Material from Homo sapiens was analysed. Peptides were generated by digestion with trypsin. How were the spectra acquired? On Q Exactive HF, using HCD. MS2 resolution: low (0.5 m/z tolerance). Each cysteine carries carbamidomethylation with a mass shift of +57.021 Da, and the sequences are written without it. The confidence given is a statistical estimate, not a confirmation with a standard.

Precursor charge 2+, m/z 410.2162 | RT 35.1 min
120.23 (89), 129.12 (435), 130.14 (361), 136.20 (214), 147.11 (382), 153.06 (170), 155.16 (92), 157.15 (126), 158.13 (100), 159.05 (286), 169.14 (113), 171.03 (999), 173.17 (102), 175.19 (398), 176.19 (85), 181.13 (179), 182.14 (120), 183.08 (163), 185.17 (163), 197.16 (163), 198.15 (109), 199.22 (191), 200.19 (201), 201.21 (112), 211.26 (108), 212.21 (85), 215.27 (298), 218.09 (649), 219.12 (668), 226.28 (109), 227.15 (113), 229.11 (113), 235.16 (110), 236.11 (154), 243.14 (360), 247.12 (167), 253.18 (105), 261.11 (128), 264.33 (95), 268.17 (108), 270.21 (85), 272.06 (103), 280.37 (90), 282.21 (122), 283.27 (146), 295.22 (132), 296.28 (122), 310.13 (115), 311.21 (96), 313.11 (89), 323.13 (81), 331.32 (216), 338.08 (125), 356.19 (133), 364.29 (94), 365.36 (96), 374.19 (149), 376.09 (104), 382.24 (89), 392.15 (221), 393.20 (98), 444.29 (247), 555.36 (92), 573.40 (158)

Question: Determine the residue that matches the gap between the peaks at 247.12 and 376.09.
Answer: A residue mass of 129.04, that of glutamate (E), matches the observed gap of 128.97.

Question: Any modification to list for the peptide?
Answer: No, there is none to report.

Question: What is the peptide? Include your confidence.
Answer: DMEIIAK
ID confidence: very high

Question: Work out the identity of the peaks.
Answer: y1-H2O at 129.12, y1 at 147.11, y2-H2O at 200.19, y2 at 218.09, a2 at 219.12, b2-H2O at 229.11, b2 at 247.12, y3 at 331.32, b3 at 376.09, y4 at 444.29, y5 at 573.40

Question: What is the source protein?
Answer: Ubiquitin carboxyl-terminal hydrolase 22 (USP22, Q9UPT9), residues 123 to 129.

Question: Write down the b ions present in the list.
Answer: b2 and b3.

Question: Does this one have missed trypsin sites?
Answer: It has none.

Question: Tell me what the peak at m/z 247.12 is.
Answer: You are looking at b2 at m/z 247.12, which corresponds to the first 2 residues (DM), charge 1+.